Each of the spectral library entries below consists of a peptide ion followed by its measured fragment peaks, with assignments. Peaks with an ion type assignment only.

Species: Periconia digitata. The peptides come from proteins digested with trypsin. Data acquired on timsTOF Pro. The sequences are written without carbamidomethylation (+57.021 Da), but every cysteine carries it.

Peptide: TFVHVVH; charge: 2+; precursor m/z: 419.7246
```text
221.122  179 a(2)
246.139  56 y(4)^2+
249.116  205 b(2)
255.142  190 y(2)
354.211  247 y(3)
410.726  65 p-H2O^2+
435.268  299 internal-VHVV
483.263  181 internal-FVHV
485.245  192 b(4)
491.264  571 y(4)
584.305  80 b(5)
590.331  999 y(5)
665.356  99 b(6)-H2O
683.385  31 b(6)
737.397  142 y(6)
```
Posterior probability: 0.99

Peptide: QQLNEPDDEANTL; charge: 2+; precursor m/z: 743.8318
```text
329.178  196 y(3)-H2O
467.224  298 b(4)-NH3
595.275  313 b(5)-H2O
613.290  999 b(5)
856.367  226 y(8)-H2O
857.353  797 y(8)-NH3
874.370  770 y(8)
940.392  185 b(8)
1052.397  157 b(9)-NH3
1069.432  302 b(9)
1123.434  515 b(10)-NH3
1140.472  468 b(10)
1254.521  162 b(11)
1255.524  221 b(11) 13C
1355.560  717 b(12)
```
Posterior probability: 0.99

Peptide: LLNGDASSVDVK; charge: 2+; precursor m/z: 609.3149
```text
361.203  46 y(3)
487.723  32 y(10)-NH3^2+
552.773  47 y(11)^2+
567.266  84 b(6)-NH3
600.814  79 p-NH3^2+
634.339  285 y(6)
705.377  162 y(7)
741.334  41 b(8)-NH3
820.392  191 y(8)
877.424  255 y(9)
973.469  35 y(10)-H2O
991.466  999 y(10)
1104.547  53 y(11)
```
Posterior probability: 0.99